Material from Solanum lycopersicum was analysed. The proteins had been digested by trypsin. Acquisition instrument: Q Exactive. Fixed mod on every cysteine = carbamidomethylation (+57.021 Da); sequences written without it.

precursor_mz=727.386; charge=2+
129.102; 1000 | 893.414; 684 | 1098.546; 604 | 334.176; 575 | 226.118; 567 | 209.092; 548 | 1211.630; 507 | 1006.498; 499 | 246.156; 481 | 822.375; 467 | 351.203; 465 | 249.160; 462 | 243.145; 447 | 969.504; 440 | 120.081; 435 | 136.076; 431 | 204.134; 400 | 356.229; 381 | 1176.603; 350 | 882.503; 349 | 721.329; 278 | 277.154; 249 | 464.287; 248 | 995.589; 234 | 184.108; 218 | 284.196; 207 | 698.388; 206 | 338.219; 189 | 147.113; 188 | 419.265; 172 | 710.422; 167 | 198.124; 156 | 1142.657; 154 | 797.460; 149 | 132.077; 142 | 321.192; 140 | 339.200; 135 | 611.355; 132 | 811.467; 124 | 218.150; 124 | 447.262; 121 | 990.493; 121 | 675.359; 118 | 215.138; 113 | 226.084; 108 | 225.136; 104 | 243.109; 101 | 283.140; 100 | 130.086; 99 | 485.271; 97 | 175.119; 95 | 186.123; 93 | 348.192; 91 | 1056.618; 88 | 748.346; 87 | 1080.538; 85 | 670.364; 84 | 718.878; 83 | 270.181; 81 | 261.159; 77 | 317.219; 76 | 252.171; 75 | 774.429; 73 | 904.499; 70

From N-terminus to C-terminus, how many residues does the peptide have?
Residues: 13.

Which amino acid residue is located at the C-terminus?
Lysine, i.e. K.

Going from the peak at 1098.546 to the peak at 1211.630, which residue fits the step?
They sit 113.084 apart, and that matches leucine or isoleucine (L/I) (residue mass 113.084).

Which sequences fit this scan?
{"NKLEGDVSFLFGK": "confident, 99%"}

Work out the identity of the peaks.
120.081 = imm. F, 129.102 = y1-H2O, 130.086 = y1-NH3, 147.113 = y1, 186.123 = y2-H2O, 204.134 = y2, 225.136 = b2-H2O, 226.118 = b2-NH3, 243.145 = b2, 261.159 = FL internal, 334.176 = y3-NH3, 338.219 = b3-H2O, 339.200 = b3-NH3, 348.192 = SFL internal, 351.203 = y3, 356.229 = b3, 447.262 = y4-NH3, 464.287 = y4, 485.271 = b4, 611.355 = y5, 670.364 = y12²⁺, 698.388 = y6, 718.878 = prec-NH3²⁺, 797.460 = y7, 969.504 = y9, 990.493 = b9, 1080.538 = y10-H2O, 1098.546 = y10, 1211.630 = y11